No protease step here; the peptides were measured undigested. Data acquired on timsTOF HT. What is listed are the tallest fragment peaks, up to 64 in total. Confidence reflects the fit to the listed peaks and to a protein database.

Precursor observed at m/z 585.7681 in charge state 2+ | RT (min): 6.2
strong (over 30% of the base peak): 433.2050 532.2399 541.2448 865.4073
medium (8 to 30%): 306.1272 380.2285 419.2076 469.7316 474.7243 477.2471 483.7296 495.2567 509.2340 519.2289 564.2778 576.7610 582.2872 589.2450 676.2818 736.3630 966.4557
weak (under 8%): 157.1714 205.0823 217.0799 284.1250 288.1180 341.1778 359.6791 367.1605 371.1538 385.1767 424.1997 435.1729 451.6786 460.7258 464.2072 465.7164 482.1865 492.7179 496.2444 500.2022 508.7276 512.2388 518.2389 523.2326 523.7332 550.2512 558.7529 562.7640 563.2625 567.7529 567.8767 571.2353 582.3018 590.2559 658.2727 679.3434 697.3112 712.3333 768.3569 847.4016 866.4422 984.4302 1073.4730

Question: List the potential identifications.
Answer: PGPKDSPGETDA
Confidence in the match: very high, 99%

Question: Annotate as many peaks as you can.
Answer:
205.08: y2
217.08: int. TD
284.13: int. PGE
288.12: y3-H2O
306.13: y3
359.68: b8-H2O++
371.15: int. SPGE
380.23: b4
424.20: b9-H2O++
433.21: b9++
435.17: y4
474.72: b10-H2O++
477.25: b5-H2O
483.73: b10++
495.26: b5
500.20: int. PGETD
508.73: y10++
509.23: y10++ isotope
532.24: b11-H2O++
541.24: b11++
564.28: b6-H2O
571.24: y6-H2O
576.76: p-H2O++
582.29: b6
589.25: y6
658.27: y7-H2O
676.28: y7
679.34: b7
736.36: b8
847.40: b9-H2O
865.41: b9
966.46: b10
1073.47: y11